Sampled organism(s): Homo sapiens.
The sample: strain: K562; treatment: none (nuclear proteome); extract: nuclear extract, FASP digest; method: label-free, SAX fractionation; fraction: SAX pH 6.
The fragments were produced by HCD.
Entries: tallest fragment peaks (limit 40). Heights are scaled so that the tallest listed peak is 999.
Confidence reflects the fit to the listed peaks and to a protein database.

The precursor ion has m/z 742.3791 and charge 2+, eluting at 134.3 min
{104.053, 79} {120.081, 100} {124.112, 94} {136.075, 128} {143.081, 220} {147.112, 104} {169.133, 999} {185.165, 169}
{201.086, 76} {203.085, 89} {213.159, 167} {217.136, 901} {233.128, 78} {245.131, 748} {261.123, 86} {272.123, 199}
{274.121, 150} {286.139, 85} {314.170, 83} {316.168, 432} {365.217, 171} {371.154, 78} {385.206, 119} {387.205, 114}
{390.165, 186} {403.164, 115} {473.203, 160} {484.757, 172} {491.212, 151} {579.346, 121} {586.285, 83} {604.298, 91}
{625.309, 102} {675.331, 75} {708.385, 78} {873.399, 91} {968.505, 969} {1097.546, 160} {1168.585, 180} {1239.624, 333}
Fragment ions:
y1 +K	147.112
y3 +AF	365.217
y5 +TI	579.346
y6 +E	708.385
y8 +PY	968.505
y8^2	484.757
y9 +E	1097.546
y10 +A	1168.585
y11 +A	1239.624
b2 +LM	245.131
b3 +A	316.168
b4 +A	387.205
a2	217.136
int(AA)	143.081
int(AE)	201.086
int(MA)	203.085
int(PY-28)	233.128
int(PY)	261.123
int(AAE)	272.123
int(MAA)	274.121
int(EPY)	390.165
int(MAAE)	403.164
int(PYET)	491.212
int(PYETI)	604.298
int(PYETIA)	675.331
imm(M)	104.053
imm(F)	120.081
imm(Y)	136.075
Interpretation: LMAAEPYETIAFK (very strong)
Monoisotopic mass: 1482.7429 Da
Precursor error: +0.5 ppm
Organism: Homo sapiens
Measured neutral mass: 1482.744 Da
Order taken from the database: L1-M2, P6-Y7, T9-I10, A11-F12